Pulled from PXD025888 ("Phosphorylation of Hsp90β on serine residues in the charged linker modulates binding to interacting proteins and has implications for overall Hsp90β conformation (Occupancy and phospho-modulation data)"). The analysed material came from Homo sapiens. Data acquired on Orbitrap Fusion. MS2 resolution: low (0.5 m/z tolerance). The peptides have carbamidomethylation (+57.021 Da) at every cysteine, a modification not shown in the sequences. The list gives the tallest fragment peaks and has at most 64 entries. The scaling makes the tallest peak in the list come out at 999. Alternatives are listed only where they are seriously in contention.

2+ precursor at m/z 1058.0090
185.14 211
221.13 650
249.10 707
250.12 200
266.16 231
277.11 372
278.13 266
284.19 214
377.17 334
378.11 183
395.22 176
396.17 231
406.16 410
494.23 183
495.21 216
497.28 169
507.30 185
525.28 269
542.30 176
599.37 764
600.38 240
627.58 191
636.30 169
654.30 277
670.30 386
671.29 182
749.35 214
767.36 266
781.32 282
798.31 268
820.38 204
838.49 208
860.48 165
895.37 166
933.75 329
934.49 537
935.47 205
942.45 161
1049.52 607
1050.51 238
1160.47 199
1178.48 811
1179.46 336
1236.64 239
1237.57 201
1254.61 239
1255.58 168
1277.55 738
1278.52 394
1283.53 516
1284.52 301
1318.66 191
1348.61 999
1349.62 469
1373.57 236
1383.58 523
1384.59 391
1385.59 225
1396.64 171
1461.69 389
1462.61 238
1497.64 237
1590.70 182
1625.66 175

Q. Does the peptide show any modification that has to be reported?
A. Yes, this peptide carries a heavy SILAC label on K11 and a heavy SILAC label on K18.

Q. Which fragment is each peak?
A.
y2+: 284.19
y4+: 542.30
y5+: 599.37
y6+: 670.30
y7+: 798.31
y8+: 934.49
y9+: 1049.52
y10+: 1178.48
y11+: 1277.55
y12+: 1348.61
y13+: 1461.69
y14+: 1590.70
y15++: 860.48
y16++: 933.75
b2+: 249.10
b3+: 396.17
b5+: 654.30
b6+: 767.36
b7+: 838.49
y2-H2O+: 266.16
y3-H2O+: 395.22
y7-NH3+: 781.32
y10-H2O+: 1160.47
b4-H2O+: 507.30
b5-H2O+: 636.30
b6-H2O+: 749.35
b7-H2O+: 820.38
a2+: 221.13
a4+: 497.28
b4+ or y9++: 525.28
y5+ iso1: 600.38
y6+ iso1: 671.29
y8+ iso1: 935.47
y9+ iso1: 1050.51
y10+ iso1: 1179.46
y11+ iso1: 1278.52
y12+ iso1: 1349.62
y13+ iso1: 1462.61

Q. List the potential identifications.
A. TFFEELAVEDK[Label:13C(6)15N(2)]QAGEEEK[Label:13C(6)15N(2)] (firm)